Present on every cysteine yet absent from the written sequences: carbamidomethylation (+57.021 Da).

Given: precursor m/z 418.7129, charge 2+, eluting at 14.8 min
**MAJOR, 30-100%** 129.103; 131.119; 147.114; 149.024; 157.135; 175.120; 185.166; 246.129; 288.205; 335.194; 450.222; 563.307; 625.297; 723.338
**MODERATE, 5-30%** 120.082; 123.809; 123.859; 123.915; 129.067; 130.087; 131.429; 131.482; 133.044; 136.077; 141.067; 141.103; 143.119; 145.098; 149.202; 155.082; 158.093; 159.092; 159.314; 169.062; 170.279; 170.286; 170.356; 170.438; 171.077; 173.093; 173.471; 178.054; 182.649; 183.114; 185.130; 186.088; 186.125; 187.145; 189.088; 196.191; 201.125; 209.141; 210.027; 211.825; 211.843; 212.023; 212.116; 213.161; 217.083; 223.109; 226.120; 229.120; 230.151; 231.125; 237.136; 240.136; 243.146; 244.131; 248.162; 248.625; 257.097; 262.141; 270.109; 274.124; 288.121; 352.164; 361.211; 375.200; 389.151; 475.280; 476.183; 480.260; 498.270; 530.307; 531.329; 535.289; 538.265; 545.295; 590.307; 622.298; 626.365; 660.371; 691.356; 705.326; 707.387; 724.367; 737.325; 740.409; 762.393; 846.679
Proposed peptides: {"ICLDSTK": "secure"}
PTMs: only the fixed ones | Molecular formula: C34H61N9O13S | Monoisotopic mass: 835.4110 Da | Matched intensity: 31% | Cleavages seen: 6 of 6 | Protein match: Putative UDP-glucose 4-epimerase (galE, Q1Q7L8) | Species: Kuenenia stuttgartiensis | Residues whose order the peaks leave open: none
Peaks accounted for:
- y1-18, 129.103
- y1-17, 130.087
- immonium C(cam), 133.044
- y1, 147.114
- y2-18, 230.151
- a2, 246.129
- y2, 248.162
- b2, 274.124
- y3, 335.194
- internal-CLD, 389.151
- y4, 450.222
- internal-CLDS, 476.183
- y5-18, 545.295
- y5, 563.307
- y6-18, 705.326
- y6, 723.338

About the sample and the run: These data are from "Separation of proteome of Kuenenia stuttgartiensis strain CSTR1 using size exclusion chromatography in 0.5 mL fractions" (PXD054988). Species sampled: Candidatus Kuenenia stuttgartensis. Protease for the digest: trypsin. Instrument used: Orbitrap Fusion. Fragmentation used: HCD.